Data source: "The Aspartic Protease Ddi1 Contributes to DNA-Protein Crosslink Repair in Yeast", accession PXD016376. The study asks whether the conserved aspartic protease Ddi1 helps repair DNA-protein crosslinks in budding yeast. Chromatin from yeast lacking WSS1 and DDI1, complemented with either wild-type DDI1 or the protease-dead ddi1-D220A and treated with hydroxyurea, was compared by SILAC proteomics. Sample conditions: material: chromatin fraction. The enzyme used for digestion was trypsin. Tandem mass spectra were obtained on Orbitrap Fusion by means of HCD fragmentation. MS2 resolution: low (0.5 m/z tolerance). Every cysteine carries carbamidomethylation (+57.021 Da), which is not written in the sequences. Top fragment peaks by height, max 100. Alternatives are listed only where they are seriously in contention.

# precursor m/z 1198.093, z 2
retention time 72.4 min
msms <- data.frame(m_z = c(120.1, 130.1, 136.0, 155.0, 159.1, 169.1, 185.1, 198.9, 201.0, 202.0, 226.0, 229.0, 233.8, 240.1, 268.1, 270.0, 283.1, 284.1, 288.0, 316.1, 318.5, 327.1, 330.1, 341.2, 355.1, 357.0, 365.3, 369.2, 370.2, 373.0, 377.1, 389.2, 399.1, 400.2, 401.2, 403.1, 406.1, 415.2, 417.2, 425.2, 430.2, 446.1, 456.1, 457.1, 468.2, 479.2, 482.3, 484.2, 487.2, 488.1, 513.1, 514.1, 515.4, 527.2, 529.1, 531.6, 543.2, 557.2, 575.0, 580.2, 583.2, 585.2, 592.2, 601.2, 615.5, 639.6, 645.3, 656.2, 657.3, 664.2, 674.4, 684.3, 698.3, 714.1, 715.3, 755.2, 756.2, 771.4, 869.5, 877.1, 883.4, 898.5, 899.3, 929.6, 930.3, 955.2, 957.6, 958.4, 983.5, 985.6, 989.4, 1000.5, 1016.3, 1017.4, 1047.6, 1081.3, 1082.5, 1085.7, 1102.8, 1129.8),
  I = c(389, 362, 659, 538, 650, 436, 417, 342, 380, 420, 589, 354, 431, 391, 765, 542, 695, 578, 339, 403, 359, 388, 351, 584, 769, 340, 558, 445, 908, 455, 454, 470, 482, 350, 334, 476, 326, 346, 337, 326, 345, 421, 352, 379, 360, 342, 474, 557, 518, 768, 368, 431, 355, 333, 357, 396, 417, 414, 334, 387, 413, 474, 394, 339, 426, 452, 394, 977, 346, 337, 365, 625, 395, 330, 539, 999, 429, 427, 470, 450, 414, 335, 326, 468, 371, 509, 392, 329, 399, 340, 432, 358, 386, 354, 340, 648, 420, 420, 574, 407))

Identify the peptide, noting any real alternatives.
- VSADDPAVMAEVEVVQATVEAEK[Label:13C(6)15N(2)] - 0.99

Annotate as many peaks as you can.
155.0: y(1), 159.1: a(2), 355.1: y(3), 373.0: b(4), 484.2: y(4), 488.1: b(5), 583.2: y(5), 585.2: b(6), 656.2: b(7), 657.3: b(7) isotope, 684.3: y(6), 755.2: y(7) or b(8), 883.4: y(8), 1081.3: y(10), 1082.5: y(10) isotope